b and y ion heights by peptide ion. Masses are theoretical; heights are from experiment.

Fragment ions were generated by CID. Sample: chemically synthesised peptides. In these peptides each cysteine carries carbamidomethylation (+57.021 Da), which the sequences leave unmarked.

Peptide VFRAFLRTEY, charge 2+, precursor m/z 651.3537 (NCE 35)
<pre>
182.08/1 [y1]
247.14/103 [b2]
311.12/12 [y2]
311.18/12 [b5^2]
341.18/22 [y5^2]
403.25/221 [b3]
412.17/22 [y3]
445.77/355 [b7^2]
450.23/3 [y7^2]
474.28/217 [b4]
496.30/135 [b8^2]
528.29/150 [y8^2]
560.82/999 [b9^2]
568.27/168 [y4]
601.82/134 [y9^2]
621.35/209 [b5]
681.36/180 [y5]
734.43/300 [b6]
828.43/315 [y6]
890.54/12 [b7]
899.46/699 [y7]
991.58/11 [b8]
1055.56/5 [y8]
1120.63/8 [b9]
1202.63/1 [y9]
</pre>

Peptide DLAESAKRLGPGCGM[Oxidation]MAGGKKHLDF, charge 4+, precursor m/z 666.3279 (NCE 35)
<pre>
229.12/107 [b2]
263.15/10 [y6^3]
266.13/3 [y4^2]
281.11/37 [y2]
282.16/12 [y7^3]
291.16/1 [b8^3]
300.16/52 [b3]
301.17/13 [y8^3]
330.18/5 [y5^2]
358.18/7 [b7^2]
380.21/6 [b11^3]
394.20/17 [y3]
394.23/17 [y6^2]
399.22/5 [b12^3]
417.54/4 [y11^3]
422.74/20 [y7^2]
429.20/36 [b4]
436.24/11 [b8^2]
436.55/25 [y12^3]
451.25/39 [y8^2]
452.56/14 [b13^3]
471.57/14 [b14^3]
486.77/42 [y9^2]
492.78/16 [b9^2]
508.90/9 [y14^3]
516.23/17 [b5]
520.58/48 [b15^3]
521.29/41 [b10^2]
531.26/94 [y4]
541.25/58 [y15^3]
552.29/64 [y10^2]
560.25/34 [y16^3]
587.27/105 [b6]
598.33/40 [b12^2]
606.95/29 [b18^3]
625.80/999 [y11^2]
654.32/37 [y12^2]
659.35/2 [y5]
692.68/109 [y19^3]
706.85/93 [b14^2]
711.35/140 [b21^3]
715.36/21 [b7]
745.37/449 [y21^3]
762.84/81 [y14^2]
780.37/251 [b15^2]
787.45/23 [y6]
811.37/53 [y15^2]
812.06/946 [y23^3]
833.08/103 [b24^3]
839.88/100 [y16^2]
844.47/45 [y7]
845.89/168 [b16^2]
849.76/29 [y24^3]
871.46/24 [b8]
881.41/37 [b17^2]
896.42/50 [y17^2]
901.49/182 [y8]
909.92/27 [b18^2]
938.43/25 [b19^2]
972.53/60 [y9]
974.47/28 [y18^2]
984.55/18 [b9]
1002.48/38 [b20^2]
1038.52/7 [y19^2]
1041.57/25 [b10]
1066.52/10 [b21^2]
1074.04/2 [y20^2]
1103.57/15 [y10]
1117.55/7 [y21^2]
1138.62/1 [b11]
1195.64/1 [b12]
1217.59/1 [y23^2]
1250.60/1 [y11]
1307.62/2 [y12]
1355.67/1 [b13]
1412.70/1 [b14]
1467.65/1 [y13]
1524.68/1 [y14]
</pre>

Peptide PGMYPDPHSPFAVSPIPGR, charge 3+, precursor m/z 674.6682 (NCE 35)
<pre>
221.64/1 [y4^2]
232.14/4 [y2]
270.17/16 [y5^2]
286.12/50 [b3]
329.19/66 [y3]
363.22/2 [y7^2]
442.28/22 [y4]
448.19/21 [b8^2]
449.19/144 [b4]
472.27/6 [y9^2]
491.71/67 [b9^2]
520.80/107 [y10^2]
539.33/274 [y5]
540.23/104 [b10^2]
546.24/31 [b5]
564.31/37 [y11^2]
613.77/46 [b11^2]
626.36/281 [y6]
632.84/35 [y12^2]
649.29/130 [b12^2]
661.27/999 [b6]
681.37/132 [y13^2]
698.82/137 [b13^2]
725.43/100 [y7]
738.88/9 [y14^2]
742.34/223 [b14^2]
758.32/12 [b7]
787.41/292 [y15^2]
796.47/62 [y8]
847.41/40 [b16^2]
868.94/88 [y16^2]
895.93/185 [b17^2]
934.46/22 [y17^2]
943.54/31 [y9]
962.97/33 [y18^2]
982.41/65 [b9]
1040.59/215 [y10]
1079.46/1 [b10]
1127.62/144 [y11]
1226.53/1 [b11]
1264.68/2 [y12]
1297.57/8 [b12]
1361.73/1 [y13]
1396.64/11 [b13]
1483.67/5 [b14]
</pre>

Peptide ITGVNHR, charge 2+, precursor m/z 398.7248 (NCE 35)
<pre>
175.12/218 [y1]
215.14/264 [b2]
263.15/114 [y4^2]
272.16/47 [b3]
291.66/507 [y5^2]
311.67/40 [b6^2]
312.18/117 [y2]
342.18/999 [y6^2]
371.23/446 [b4]
426.22/233 [y3]
485.27/43 [b5]
525.29/80 [y4]
582.31/904 [y5]
622.33/81 [b6]
683.36/244 [y6]
</pre>

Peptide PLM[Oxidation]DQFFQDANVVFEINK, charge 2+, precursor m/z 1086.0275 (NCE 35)
<pre>
358.18/56 [b3]
374.24/160 [y3]
473.21/259 [b4]
503.28/203 [y4]
601.27/213 [b5]
650.35/622 [y5]
712.36/248 [y12^2]
748.33/253 [b6]
749.42/920 [y6]
848.49/182 [y7]
895.40/181 [b7]
907.44/11 [y15^2]
962.53/290 [y8]
980.96/94 [y16^2]
1023.46/297 [b8]
1033.57/528 [y9]
1037.50/54 [y17^2]
1138.49/365 [b9]
1148.59/456 [y10]
1209.52/179 [b10]
1276.65/462 [y11]
1323.57/117 [b11]
1422.64/413 [b12]
1423.72/999 [y12]
1521.70/401 [b13]
1570.79/332 [y13]
1668.77/137 [b14]
1698.85/188 [y14]
1797.82/140 [b15]
1813.88/91 [y15]
1910.90/122 [b16]
</pre>

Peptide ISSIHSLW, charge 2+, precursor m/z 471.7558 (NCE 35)
<pre>
201.12/259 [b2]
205.10/550 [y1]
288.16/6 [b3]
313.17/8 [b6^2]
318.18/54 [y2]
328.18/2 [y5^2]
369.71/25 [b7^2]
371.70/39 [y6^2]
401.24/9 [b4]
405.21/42 [y3]
415.21/33 [y7^2]
538.30/153 [b5]
542.27/79 [y4]
625.33/50 [b6]
655.36/47 [y5]
738.41/999 [b7]
742.39/740 [y6]
829.42/327 [y7]
</pre>